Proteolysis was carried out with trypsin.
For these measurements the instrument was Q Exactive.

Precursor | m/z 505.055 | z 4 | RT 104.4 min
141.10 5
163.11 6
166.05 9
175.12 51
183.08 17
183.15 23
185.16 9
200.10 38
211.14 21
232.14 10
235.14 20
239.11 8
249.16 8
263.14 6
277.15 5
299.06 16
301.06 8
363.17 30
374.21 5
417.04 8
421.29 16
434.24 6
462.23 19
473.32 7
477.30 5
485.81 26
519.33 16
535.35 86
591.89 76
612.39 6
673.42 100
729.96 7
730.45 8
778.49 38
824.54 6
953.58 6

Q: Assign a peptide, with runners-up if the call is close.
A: AQYVPLYLVELVRGLKR
Confidence: 99%

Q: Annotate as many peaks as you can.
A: y1 = 175.12; b2-NH3 = 183.08; internal-PL-CO = 183.15; b2 = 200.10; internal-PL = 211.14; internal-YV-CO = 235.14; internal-LY-CO = 249.16; internal-YV = 263.14; internal-LY = 277.15; b3 = 363.17; internal-PLY = 374.21; y7^2 = 421.29; a4 = 434.24; b4 = 462.23; y4 = 473.32; y8^2 = 485.81; y13^3 = 519.33; y9^2 = 535.35; y10^2 = 591.89; y5-NH3 = 612.39; y11^2 = 673.42; y12^2 = 729.96; y13^2 = 778.49

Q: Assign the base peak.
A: Peak at m/z 673.42, assigned y11^2: the last 11 residues (YLVELVRGLKR), charge 2+.